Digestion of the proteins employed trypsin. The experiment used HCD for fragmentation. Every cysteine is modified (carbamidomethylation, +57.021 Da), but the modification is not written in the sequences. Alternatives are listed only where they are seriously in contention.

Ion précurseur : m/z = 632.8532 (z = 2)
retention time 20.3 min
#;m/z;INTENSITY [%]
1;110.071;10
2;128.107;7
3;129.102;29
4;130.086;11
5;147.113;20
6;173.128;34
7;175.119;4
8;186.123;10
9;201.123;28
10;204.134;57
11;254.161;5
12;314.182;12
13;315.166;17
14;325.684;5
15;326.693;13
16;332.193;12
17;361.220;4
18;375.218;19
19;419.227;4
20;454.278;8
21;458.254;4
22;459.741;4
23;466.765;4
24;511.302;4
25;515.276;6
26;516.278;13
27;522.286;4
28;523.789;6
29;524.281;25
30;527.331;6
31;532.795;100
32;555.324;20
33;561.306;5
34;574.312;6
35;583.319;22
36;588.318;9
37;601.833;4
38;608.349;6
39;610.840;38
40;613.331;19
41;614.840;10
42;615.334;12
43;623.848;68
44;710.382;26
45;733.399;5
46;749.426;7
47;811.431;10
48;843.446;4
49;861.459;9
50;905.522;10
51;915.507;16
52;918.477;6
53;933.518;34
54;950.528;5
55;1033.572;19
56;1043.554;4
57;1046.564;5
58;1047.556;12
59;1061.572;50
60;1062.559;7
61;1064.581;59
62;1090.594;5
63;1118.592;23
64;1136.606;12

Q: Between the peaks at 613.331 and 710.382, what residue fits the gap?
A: The residue mass of proline (P) is 97.053, which matches the gap of 97.051.

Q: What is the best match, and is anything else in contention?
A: VTPRTPPPSQGK
How sure: 99%

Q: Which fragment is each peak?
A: y1 = 147.113; y2 = 204.134; y3 = 332.193; y4 = 419.227; y5 = 516.278; y6 = 613.331; y7 = 710.382; y8 = 811.431; y10 = 1064.581; y10(2+) = 532.795; y11(2+) = 583.319; b2 = 201.123; b4 = 454.278; b5 = 555.324; b6(2+) = 326.693; b7 = 749.426; b7(2+) = 375.218; b9 = 933.518; b10 = 1061.572; b11 = 1118.592; y1-H2O = 129.102; y1-NH3 = 130.086; y2-H2O = 186.123; y3-H2O = 314.182; y3-NH3 = 315.166; y10-H2O = 1046.564; y10-NH3 = 1047.556; y10-H2O(2+) = 523.789; y10-NH3(2+) = 524.281; y11-H2O(2+) = 574.312; b9-H2O = 915.507; b9-H2O(2+) = 458.254; b10-H2O = 1043.554; b10-H2O(2+) = 522.286; a2 = 173.128; a5 = 527.331; a9 = 905.522; a10 = 1033.572; a11 = 1090.594; prec-H2O(2+) = 623.848; internal-PR = 254.161

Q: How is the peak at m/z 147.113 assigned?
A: At m/z 147.113: y1, corresponding to the last residue (K), charge 1+.

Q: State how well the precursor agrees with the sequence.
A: Using the theoretical m/z of 632.8540, one obtains an error of -1.3 ppm.